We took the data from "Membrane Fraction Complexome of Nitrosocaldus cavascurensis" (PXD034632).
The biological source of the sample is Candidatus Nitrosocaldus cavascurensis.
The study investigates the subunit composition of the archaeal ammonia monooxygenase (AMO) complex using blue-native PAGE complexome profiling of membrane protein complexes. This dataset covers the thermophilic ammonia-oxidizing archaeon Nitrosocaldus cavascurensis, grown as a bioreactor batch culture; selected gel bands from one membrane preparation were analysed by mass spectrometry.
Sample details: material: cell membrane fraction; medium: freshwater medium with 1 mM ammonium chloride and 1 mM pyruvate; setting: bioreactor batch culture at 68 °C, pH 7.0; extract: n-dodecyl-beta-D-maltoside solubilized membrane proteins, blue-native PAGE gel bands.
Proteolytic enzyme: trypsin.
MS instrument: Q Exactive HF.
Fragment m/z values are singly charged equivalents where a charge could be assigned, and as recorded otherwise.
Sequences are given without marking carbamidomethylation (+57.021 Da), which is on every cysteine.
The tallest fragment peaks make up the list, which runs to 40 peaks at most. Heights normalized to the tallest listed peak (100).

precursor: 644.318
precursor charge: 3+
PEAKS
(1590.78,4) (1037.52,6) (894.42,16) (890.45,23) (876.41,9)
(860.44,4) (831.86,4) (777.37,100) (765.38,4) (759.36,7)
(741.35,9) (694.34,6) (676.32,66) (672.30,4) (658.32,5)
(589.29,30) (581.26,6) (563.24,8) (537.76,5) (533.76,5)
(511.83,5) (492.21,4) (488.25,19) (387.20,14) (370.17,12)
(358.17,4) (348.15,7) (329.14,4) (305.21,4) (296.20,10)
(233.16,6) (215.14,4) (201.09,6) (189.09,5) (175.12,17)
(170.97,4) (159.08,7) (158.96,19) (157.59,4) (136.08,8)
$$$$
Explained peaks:
ion	m/z
y1 +R	175.12
y3 +PD	387.20
y4 +T	488.25
y5 +T	589.29
y6 +S	676.32
y7 +T	777.37
y8 +I	890.45
y9 +F	1037.52
b2 +TG	159.08
b6	581.26
b7 +I	694.34
b8 +A	765.38
b9 +E	894.42
y3-NH3	370.17
y6-H2O	658.32
y7-H2O	759.36
b4-H2O	329.14
b5-H2O	492.21
b6-H2O	563.24
b9-H2O	876.41
internal-ST	189.09
internal-AE	201.09
internal-IT	215.14
internal-AEF	348.15
Y immonium	136.08
Peptide call: TGSTYAIAEFITSTTPDR - confident
PTMs: none | Molecular formula: C84H131N21O31 | Theoretical neutral mass: 1929.9320 Da | Bond coverage: 12 of 17 | Protein: Uncharacterized protein (NCAV_1336, A0A2K5AS89) | Protein's organism: Candidatus Nitrosocaldus | Order not shown by the fragments: T1-G2, S3-A6, P16-D17